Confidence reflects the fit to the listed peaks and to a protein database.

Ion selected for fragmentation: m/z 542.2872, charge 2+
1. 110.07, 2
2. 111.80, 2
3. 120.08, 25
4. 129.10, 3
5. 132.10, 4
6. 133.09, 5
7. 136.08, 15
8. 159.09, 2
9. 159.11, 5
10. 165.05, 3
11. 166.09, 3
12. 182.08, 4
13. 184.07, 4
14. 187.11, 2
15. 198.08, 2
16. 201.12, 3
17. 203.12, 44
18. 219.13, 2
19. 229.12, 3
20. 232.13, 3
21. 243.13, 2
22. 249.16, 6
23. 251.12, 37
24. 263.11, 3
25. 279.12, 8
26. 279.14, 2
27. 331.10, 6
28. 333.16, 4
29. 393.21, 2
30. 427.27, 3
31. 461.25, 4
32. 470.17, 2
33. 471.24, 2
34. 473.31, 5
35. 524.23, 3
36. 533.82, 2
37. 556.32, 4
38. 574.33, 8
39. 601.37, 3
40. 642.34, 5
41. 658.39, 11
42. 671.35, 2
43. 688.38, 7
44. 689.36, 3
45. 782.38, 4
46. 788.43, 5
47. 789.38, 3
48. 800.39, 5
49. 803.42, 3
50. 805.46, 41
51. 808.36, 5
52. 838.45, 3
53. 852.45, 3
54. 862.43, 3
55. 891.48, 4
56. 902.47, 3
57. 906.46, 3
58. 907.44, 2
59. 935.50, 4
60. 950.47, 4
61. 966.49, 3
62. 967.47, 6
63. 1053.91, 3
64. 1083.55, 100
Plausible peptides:
1. FMFGQKLNV | high
Elemental formula: C51H78N12O12S | Theoretical neutral mass: 1082.5583 Da | Share of listed intensity explained: 32% | Cleavages seen: 6 of 8 | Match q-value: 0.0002 | Protein: Heterogeneous nuclear ribonucleoprotein L (HNRNPL, P14866) | Organism: Homo sapiens | Precursor neutral mass: 1082.560 Da
Marked peaks: y(2) at 232.13 | y(4) at 473.31 | y(5) at 601.37 | y(6) at 658.39 | y(7) at 805.46 | b(2) at 279.12 | b(7) at 852.45 | b(8) at 966.49 | y(7)-NH3 at 788.43 | a(2) at 251.12 | internal-FGQ at 333.16 | internal-GQKL at 427.27 | internal-FGQK at 461.25 | imm. F at 120.08

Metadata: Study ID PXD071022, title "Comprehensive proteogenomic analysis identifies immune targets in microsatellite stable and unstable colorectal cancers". The sample was sourced from Homo sapiens. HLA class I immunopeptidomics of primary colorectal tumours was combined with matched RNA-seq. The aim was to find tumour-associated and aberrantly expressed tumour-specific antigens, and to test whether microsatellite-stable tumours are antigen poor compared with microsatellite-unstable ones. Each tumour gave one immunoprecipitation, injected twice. The peptides were measured without protease digestion. Instrument for these spectra: Orbitrap Ascend.